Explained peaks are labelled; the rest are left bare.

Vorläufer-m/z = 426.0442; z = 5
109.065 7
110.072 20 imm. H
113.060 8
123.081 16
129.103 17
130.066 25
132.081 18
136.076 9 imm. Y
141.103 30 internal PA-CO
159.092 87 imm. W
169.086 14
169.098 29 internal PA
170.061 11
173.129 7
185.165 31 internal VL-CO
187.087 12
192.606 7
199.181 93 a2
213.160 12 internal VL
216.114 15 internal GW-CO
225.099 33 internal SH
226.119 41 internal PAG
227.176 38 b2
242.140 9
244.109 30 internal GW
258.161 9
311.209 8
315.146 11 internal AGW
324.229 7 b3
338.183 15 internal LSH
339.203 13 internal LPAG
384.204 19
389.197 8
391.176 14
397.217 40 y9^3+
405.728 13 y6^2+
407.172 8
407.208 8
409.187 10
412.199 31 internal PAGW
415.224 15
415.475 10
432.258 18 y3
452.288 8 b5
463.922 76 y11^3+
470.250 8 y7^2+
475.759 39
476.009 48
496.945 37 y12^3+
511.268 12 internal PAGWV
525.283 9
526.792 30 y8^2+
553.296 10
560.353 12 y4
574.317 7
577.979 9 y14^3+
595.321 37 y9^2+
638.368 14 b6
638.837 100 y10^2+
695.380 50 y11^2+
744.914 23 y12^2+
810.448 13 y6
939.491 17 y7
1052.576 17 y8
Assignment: LLPAGWVLSHLESYKKRE
Reliability: firm
Precursor mass error: +7.6 ppm | Cleavages seen: 13 of 17 | Measured neutral mass: 2125.185 Da

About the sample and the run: The specimen is from Mus musculus. Conditions of this sample: material: brain; strain: C57BL/KS; genotype: Lepr db/+; health: lean control; time: age 15 weeks. The peptides were analyzed without enzymatic digestion. Which fragmentation method? HCD.